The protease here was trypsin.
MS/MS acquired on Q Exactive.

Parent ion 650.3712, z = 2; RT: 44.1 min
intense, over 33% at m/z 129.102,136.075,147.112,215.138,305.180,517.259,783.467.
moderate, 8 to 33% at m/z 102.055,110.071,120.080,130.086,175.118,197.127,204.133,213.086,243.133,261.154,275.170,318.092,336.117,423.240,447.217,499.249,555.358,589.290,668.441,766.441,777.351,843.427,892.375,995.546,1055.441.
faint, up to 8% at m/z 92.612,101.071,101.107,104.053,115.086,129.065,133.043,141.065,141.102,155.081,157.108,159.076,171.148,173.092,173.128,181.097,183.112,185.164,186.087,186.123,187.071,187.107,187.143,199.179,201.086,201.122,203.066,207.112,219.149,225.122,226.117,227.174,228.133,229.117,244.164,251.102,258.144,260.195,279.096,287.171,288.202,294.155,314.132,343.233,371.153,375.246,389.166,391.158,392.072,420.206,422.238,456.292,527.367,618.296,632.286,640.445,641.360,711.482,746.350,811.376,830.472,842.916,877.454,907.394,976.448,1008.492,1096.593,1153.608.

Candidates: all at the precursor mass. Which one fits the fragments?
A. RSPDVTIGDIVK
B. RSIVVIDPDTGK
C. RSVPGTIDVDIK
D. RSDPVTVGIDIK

(B)
Count the b and y ions that match: 2 for A, 13 for B, 3 for C and 3 for D.

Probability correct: 90%
Peak labels:
m/z 101.11: imm K
m/z 129.10: y1-H2O
m/z 130.09: y1-NH3
m/z 147.11: y1
m/z 186.12: y2-H2O
m/z 187.11: y2-NH3
m/z 204.13: y2
m/z 287.17: y3-H2O
m/z 305.18: y3
m/z 314.13: int. PDT
m/z 371.15: int. PDTG
m/z 420.21: y4
m/z 456.29: b4
m/z 499.25: y5-H2O
m/z 517.26: y5
m/z 527.37: a5
m/z 555.36: b5
m/z 632.29: y6
m/z 640.45: a6
m/z 641.36: parent-H2O^2
m/z 668.44: b6
m/z 766.44: b7-NH3
m/z 783.47: b7
m/z 995.55: b9
m/z 1096.59: b10
m/z 1153.61: b11
Likely interfering peptide: EIYDGMAAGENK, 2+, precursor 649.29. Ions: b2 243.13, y2 261.15, y4 447.22, y6 589.29, y8 777.35, y9 892.38, y10 1055.44